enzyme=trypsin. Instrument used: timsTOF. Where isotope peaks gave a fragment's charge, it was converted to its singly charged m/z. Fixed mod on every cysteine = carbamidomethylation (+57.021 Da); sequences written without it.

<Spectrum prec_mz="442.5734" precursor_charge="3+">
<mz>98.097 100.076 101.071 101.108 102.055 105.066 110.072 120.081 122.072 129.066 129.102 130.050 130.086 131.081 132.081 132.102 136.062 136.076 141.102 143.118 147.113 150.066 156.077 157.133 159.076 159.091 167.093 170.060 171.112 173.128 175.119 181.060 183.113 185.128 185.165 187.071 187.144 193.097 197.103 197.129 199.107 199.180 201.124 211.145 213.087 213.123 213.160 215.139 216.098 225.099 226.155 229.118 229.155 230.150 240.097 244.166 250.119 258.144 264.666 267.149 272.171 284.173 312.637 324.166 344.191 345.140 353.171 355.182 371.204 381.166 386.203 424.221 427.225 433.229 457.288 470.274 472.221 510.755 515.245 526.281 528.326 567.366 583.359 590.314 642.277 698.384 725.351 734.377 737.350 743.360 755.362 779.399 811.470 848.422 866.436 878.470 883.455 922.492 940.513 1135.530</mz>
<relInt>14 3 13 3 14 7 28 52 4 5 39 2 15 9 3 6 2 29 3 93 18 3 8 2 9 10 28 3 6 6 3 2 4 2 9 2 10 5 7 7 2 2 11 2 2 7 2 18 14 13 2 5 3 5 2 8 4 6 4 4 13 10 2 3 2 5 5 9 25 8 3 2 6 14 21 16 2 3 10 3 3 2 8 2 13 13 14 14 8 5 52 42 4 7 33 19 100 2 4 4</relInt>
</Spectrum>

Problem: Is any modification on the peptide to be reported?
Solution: Modifications to report: none.

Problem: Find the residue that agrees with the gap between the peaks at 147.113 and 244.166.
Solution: The gap equals 97.053 and corresponds to proline (P), which has a residue mass of 97.053.

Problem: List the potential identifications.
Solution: LANSEPIGTQAPK
P(correct): 95%
Close rivals: none close

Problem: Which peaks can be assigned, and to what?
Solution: y1 +K = 147.11; y2 +P = 244.17; y8 = 811.47; y9 +E = 940.51; b2 +LA = 185.13; b4 +NS = 386.20; b5 +E = 515.25; b9 = 883.46; y1-18 = 129.10; y1-17 = 130.09; y2-18 = 226.16; y9-18 = 922.49; b9-17 = 866.44; a2 = 157.13; imm(Q) = 101.07; imm(K) = 101.11; imm(E) = 102.06